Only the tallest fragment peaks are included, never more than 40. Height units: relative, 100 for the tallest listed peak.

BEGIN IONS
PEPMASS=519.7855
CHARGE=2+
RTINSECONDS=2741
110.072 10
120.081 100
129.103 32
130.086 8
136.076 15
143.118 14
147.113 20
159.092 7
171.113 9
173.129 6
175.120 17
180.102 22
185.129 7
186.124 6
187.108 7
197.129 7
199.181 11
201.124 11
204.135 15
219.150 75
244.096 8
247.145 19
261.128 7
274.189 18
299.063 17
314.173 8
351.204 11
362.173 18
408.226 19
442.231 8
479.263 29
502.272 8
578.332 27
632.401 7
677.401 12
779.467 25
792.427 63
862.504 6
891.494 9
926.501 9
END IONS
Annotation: y1 at 147.113; y2 at 204.135; y3 at 351.204; y4 at 408.226; y5 at 479.263; y6 at 578.332; y7 at 677.401; y8 at 792.427; y9 at 891.494; b2 at 247.145; b3 at 362.173; y1-H2O at 129.103; y1-NH3 at 130.086; y2-H2O at 186.124; y2-NH3 at 187.108; a2 at 219.150; int VA-CO at 143.118; int VA at 171.113; int VN[Deamidated]V at 314.173; immonium F at 120.081
Best candidate: FVN[Deamidated]VVAGFGK (prob. 0.99)
Mods: deamidation on N3
Monoisotopic mass: 1037.5546 Da
Error: +1.8 ppm
Precursor neutral mass: 1037.556 Da
Order taken from the database: none

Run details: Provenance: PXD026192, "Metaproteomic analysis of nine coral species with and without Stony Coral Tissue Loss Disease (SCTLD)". Sample details: organism: Pseudodiploria clivosa; material: coral nubbin (tissue with skeleton). The protease used was trypsin. Spectrometer: Orbitrap Fusion Lumos.